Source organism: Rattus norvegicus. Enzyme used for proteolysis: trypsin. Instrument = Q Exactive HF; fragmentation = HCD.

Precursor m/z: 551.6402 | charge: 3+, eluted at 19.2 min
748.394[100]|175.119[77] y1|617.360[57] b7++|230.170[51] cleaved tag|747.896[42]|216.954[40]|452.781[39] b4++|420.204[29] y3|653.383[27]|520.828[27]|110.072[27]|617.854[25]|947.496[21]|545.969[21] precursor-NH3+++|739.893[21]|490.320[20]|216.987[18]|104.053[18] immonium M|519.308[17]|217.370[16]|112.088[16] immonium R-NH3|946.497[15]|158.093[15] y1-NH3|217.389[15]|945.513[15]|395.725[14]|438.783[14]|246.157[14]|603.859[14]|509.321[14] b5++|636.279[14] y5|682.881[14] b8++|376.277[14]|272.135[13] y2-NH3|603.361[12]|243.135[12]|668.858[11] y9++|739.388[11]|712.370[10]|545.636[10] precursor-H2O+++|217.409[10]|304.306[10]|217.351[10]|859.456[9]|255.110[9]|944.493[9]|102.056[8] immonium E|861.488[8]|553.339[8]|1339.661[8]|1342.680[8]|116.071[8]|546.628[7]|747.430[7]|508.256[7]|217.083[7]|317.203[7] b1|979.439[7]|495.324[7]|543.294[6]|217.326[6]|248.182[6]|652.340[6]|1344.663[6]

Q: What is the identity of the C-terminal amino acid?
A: Arginine, written R.

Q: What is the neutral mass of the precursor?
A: With 1.00728 as the proton mass, (m/z − 1.00728) × 3 = 1651.899 Da.

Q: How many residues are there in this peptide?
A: 10 amino acid residues.

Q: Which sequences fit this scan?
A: [TMT6plex]-SK[TMT6plex]TEISEMNR
Match confidence: confident, 99%

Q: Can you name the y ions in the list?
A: y1, y3, y5 and y9.

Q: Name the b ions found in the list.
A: b1, b4, b5, b7 and b8.

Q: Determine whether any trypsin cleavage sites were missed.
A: Yes: after K2 (1 in all).